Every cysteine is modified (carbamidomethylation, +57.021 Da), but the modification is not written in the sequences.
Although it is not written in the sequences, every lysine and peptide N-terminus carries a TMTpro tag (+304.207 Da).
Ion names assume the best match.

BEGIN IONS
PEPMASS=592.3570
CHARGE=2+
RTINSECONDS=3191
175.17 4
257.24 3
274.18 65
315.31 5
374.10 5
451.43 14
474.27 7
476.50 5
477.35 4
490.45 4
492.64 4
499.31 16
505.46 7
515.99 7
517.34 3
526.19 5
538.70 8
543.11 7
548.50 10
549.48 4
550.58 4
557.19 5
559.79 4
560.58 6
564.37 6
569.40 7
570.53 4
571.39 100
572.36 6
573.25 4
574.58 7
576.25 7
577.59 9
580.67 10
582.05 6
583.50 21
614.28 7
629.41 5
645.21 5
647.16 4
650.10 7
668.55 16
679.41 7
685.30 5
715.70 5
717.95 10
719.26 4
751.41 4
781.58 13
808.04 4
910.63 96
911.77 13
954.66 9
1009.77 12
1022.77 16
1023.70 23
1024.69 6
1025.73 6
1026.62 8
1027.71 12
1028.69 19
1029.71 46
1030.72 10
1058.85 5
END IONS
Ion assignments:
y1 175.17
y2 274.18
y5 679.41
b2 505.46
b3 668.55
b4 781.58
b5 910.63
b6 1009.77
y2-NH3 257.24
y4-NH3 499.31
p-H2O^2+ 583.50
b5 iso1 911.77
Peptide matches:
  SLYIEVR: 90%
Elemental formula: C48[13C]7H91N11[15N]2O15
Mass error: +5.2 ppm
Explained intensity: 36%
Bonds covered: 5 of 6
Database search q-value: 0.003
From protein: DNA replication complex GINS protein PSF1 (GINS1, Q14691)
Residues: 145-151
Neutral mass: 1182.699 Da

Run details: This sample is of Homo sapiens origin. Recorded for this sample: strain: Ramos; material: cells. The peptides result from digestion with trypsin. Fragmentation type: CID. The fragment scans are low resolution (about ±0.5 m/z).